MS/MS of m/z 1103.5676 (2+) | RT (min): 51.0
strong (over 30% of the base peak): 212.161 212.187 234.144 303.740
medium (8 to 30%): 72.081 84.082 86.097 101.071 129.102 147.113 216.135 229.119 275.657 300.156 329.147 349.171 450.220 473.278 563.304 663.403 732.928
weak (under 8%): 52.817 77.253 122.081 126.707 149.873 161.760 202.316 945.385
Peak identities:
m/z 147.113: y1
m/z 234.144: y2
m/z 349.171: y3
m/z 450.220: y4
m/z 563.304: y5
m/z 229.119: b2
m/z 300.156: b3
m/z 129.102: y1-H2O
m/z 216.135: y2-H2O
m/z 329.147: int AQE
m/z 72.081: imm V
m/z 84.082: imm K-NH3
m/z 86.097: imm L/I
m/z 101.071: imm Q
Leading candidate: LDAQEGDKVVFDQVVLTDSK - 90%
Monoisotopic mass: 2205.1165 Da
Error: +1.9 ppm
Cleavages seen: 7 of 19
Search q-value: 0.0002
Measured neutral mass: 2205.121 Da
Stretches of unproven order: L1-D2, Q4-V15

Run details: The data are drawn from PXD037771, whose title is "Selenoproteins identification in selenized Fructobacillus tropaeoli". Organism: Fructobacillus tropaeoli. The sample: strain: CRL 2034; material: cell-free extract; medium: MRSf; time: 24 h growth; extract: size-exclusion chromatography selenium peak fraction, trypsin digest. Proteins were cut into peptides with trypsin. Recorded with HCD fragmentation (instrument: Q Exactive HF).